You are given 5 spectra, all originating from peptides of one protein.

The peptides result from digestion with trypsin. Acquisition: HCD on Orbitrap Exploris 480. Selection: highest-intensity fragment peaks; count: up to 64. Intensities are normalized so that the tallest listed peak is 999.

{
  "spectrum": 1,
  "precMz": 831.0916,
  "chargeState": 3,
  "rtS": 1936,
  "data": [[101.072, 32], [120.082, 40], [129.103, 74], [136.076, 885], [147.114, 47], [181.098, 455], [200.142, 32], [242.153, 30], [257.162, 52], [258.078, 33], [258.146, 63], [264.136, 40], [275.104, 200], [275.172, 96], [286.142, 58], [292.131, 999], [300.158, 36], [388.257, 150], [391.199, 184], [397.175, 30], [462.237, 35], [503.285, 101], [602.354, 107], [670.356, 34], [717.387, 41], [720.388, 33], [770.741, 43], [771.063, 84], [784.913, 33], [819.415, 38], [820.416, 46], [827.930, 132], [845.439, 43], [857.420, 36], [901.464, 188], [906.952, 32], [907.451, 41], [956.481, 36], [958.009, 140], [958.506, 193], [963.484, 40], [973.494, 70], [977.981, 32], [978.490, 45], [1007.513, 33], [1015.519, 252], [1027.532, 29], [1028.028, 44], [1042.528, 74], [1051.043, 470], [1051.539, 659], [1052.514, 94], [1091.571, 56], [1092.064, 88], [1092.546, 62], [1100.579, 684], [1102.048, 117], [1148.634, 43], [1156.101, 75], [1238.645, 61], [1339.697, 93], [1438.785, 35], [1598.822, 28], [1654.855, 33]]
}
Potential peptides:
#1 YQVADLFSEVTHKQQDVDIQK, probability 99%
Fragment annotation:
* 101.072 = imm(Q)
* 120.082 = imm(F)
* 129.103 = y1-H2O
* 136.076 = imm(Y)
* 147.114 = y1
* 242.153 = internal IQ
* 257.162 = y2-H2O
* 258.146 = y2-NH3
* 264.136 = a2
* 275.104 = b2-NH3
* 275.172 = y2
* 286.142 = internal VAD
* 292.131 = b2
* 300.158 = internal ADL
* 388.257 = y3
* 391.199 = b3
* 462.237 = b4
* 503.285 = y4
* 602.354 = y5
* 670.356 = y11 2+
* 717.387 = y6
* 819.415 = b7-H2O
* 827.930 = y14 2+
* 845.439 = y7
* 901.464 = y15 2+
* 956.481 = y8-NH3
* 958.009 = y16 2+
* 958.506 = y16 2+ iso1
* 973.494 = y8
* 1015.519 = y17 2+
* 1042.528 = y18-NH3 2+
* 1051.043 = y18 2+
* 1051.539 = y18 2+ iso1
* 1052.514 = b18 2+
* 1091.571 = y19-H2O 2+
* 1092.064 = y19-NH3 2+
* 1100.579 = y19 2+
* 1156.101 = y20-NH3 2+
* 1238.645 = y10
* 1339.697 = y11
* 1438.785 = y12
* 1654.855 = y14

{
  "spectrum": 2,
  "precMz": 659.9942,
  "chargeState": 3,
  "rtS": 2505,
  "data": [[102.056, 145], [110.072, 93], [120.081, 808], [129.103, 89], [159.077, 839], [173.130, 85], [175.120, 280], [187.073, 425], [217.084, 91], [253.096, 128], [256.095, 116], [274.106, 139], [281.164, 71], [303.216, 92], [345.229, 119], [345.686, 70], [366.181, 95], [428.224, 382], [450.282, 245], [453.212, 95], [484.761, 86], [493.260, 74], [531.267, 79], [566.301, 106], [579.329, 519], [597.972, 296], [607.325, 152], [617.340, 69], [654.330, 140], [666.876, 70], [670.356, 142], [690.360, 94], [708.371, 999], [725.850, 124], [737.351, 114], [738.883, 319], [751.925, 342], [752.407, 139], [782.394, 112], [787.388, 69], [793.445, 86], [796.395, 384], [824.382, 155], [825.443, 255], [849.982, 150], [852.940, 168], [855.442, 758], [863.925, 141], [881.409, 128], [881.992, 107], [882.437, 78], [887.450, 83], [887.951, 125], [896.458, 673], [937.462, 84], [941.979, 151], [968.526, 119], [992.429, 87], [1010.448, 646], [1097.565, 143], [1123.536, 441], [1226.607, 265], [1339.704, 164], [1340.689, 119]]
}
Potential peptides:
#1 DASIDHLEELFEEFKR, probability 99%
Fragment annotation:
* 102.056 = imm(E)
* 110.072 = imm(H)
* 120.081 = imm(F)
* 159.077 = a2
* 175.120 = y1
* 187.073 = b2
* 253.096 = internal DH
* 256.095 = b3-H2O
* 274.106 = b3
* 281.164 = y4-H2O 2+
* 303.216 = y2
* 345.686 = y5-H2O 2+
* 366.181 = internal IDH
* 428.224 = y6 2+
* 450.282 = y3
* 453.212 = internal SIDH
* 484.761 = y7 2+
* 579.329 = y4
* 597.972 = y14 3+
* 670.356 = y10 2+
* 690.360 = y5-H2O
* 708.371 = y5
* 738.883 = y11 2+
* 787.388 = y12-H2O 2+
* 796.395 = y12 2+
* 852.940 = y13 2+
* 855.442 = y6
* 881.409 = b8
* 887.450 = y14-H2O 2+
* 887.951 = y14-NH3 2+
* 896.458 = y14 2+
* 968.526 = y7
* 992.429 = b9-H2O
* 1010.448 = b9
* 1097.565 = y8
* 1123.536 = b10
* 1226.607 = y9
* 1339.704 = y10

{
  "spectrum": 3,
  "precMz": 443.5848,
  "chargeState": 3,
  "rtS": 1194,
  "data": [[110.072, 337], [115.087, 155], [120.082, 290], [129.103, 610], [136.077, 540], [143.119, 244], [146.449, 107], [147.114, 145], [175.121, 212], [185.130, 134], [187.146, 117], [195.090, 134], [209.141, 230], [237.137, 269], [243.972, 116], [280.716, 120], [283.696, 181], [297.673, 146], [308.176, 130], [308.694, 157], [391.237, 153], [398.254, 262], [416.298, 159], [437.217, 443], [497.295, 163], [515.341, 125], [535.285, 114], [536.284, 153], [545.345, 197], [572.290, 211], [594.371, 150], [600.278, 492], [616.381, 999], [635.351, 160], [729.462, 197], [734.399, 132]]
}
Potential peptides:
#1 HVAEYLAERLK, probability 99%
Fragment annotation:
* 110.072 = imm(H)
* 129.103 = y1-H2O
* 136.077 = imm(Y)
* 147.114 = y1
* 185.130 = internal LA
* 209.141 = a2
* 237.137 = b2
* 308.176 = b3
* 308.694 = y5 2+
* 416.298 = y3
* 437.217 = b4
* 535.285 = b9 2+
* 545.345 = y4
* 572.290 = a5
* 600.278 = b5
* 616.381 = y5
* 729.462 = y6

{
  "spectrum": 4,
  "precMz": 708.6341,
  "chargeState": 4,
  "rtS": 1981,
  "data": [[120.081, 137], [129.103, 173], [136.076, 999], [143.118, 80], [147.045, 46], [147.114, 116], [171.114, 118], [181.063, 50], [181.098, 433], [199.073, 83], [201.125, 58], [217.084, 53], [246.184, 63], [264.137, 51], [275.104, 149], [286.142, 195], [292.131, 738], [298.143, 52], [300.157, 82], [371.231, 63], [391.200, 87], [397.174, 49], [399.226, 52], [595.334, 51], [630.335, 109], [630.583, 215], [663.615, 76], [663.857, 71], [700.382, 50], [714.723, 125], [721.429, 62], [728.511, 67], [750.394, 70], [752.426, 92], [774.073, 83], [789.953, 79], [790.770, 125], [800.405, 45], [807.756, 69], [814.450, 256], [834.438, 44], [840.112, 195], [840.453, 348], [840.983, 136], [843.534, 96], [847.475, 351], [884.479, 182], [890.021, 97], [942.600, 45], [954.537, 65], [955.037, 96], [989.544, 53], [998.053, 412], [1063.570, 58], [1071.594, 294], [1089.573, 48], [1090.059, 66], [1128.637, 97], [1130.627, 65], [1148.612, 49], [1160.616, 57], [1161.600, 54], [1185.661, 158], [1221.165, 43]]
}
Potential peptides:
#1 YQVADLFSEVTHKQQDVDIQKLVK, probability 99%
Fragment annotation:
* 120.081 = imm(F)
* 129.103 = y1-H2O
* 136.076 = imm(Y)
* 143.118 = internal VA-CO
* 147.114 = y1
* 171.114 = internal VA
* 199.073 = internal SE-H2O
* 201.125 = internal VT
* 217.084 = internal SE
* 246.184 = y2
* 264.137 = a2
* 275.104 = b2-NH3
* 286.142 = internal VAD
* 292.131 = b2
* 300.157 = internal ADL
* 391.200 = b3
* 399.226 = internal VADL
* 714.723 = y18 3+
* 721.429 = y12 2+
* 728.511 = y6
* 752.426 = y19 3+
* 789.953 = y13 2+
* 790.770 = y20 3+
* 814.450 = y21 3+
* 843.534 = y7
* 847.475 = y22 3+
* 890.021 = y15 2+
* 942.600 = y8
* 954.537 = y16 2+
* 955.037 = y16 2+ iso1
* 989.544 = y17-NH3 2+
* 998.053 = y17 2+
* 1071.594 = y18 2+
* 1185.661 = y10
* 1221.165 = y21 2+

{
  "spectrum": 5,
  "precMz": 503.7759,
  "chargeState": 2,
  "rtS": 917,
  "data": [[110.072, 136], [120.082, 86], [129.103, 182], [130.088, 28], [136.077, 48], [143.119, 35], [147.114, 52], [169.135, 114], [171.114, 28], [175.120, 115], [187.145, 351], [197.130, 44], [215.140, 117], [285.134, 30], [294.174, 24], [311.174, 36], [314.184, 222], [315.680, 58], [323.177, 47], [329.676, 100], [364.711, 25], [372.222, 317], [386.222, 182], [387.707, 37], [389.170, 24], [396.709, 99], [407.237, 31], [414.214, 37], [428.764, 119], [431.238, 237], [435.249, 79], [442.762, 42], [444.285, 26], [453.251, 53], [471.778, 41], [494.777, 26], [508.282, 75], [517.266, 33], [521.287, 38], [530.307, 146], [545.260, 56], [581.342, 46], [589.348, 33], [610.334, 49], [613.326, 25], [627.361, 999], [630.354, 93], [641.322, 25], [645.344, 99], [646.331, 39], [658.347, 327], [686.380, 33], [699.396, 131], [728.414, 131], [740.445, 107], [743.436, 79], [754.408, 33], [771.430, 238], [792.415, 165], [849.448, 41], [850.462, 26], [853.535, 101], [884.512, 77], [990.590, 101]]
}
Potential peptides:
#1 TLFHTM(+15.99)LK, probability 99%
Fragment annotation:
* 110.072 = imm(H)
* 120.082 = imm(F)
* 129.103 = y1-H2O
* 130.088 = y1-NH3
* 147.114 = y1
* 187.145 = a2
* 197.130 = b2-H2O
* 215.140 = b2
* 323.177 = y5 2+
* 364.711 = y6-CH4SO 2+
* 387.707 = y6-H2O 2+
* 396.709 = y6 2+
* 407.237 = y3
* 444.285 = y4-CH4SO
* 453.251 = y7 2+
* 471.778 = precursor-CH4SO 2+
* 494.777 = precursor-H2O 2+
* 508.282 = y4
* 581.342 = y5-CH4SO
* 645.344 = y5
* 728.414 = y6-CH4SO
* 792.415 = y6
Likely also present: LGVNHHLIPVNAAR (3+), giving b2 171.114, y1 175.120, y4 431.238, b5 521.287, y5 530.307, y6 627.361, b6 658.347, y7 740.445, b7 771.430, y8 853.535, b8 884.512, y9 990.590

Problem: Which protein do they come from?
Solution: (Fe-S)-binding protein (C3Y92_09480, A0A4P6HN49, Solidesulfovibrio carbinolicus).

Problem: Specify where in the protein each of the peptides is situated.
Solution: DASIDHLEELFEEFKR (59-74), YQVADLFSEVTHKQQDVDIQK (162-182), YQVADLFSEVTHKQQDVDIQKLVK (162-185), TLFHTMLK (411-418), HVAEYLAERLK (707-717).

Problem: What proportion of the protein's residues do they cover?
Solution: 59 of 719 residues covered (8%).